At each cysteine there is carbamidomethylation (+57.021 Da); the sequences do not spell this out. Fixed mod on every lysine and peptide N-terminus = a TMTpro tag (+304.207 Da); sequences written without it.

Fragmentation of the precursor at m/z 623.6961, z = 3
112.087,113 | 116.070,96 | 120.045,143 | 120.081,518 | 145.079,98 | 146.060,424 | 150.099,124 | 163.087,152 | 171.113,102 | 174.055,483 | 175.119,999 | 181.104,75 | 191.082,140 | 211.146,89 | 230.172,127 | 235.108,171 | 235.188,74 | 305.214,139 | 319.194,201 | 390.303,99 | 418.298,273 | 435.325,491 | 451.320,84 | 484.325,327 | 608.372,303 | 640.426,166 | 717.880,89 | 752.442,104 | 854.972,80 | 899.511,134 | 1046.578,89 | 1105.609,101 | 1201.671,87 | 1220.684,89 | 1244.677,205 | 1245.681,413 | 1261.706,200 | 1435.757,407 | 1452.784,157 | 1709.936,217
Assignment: LW(+3.99)PTFFERPLVR [40%]
Assignments:
R-NH3 immonium 112.087
F immonium 120.081
y1 175.119
internal PL 211.146
intact tag 305.214
a1 390.303
b1 418.298
y4 484.325
b2 608.372
y5 640.426
y11-NH3²⁺ 717.880
y6-NH3 752.442
y7-NH3 899.511
y8-NH3 1046.578
y10-NH3 1244.677
y10 1261.706

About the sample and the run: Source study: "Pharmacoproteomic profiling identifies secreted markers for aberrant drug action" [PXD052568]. The sample originates from Homo sapiens. Recorded for this sample: strain: HepaRG. Digest: trypsin.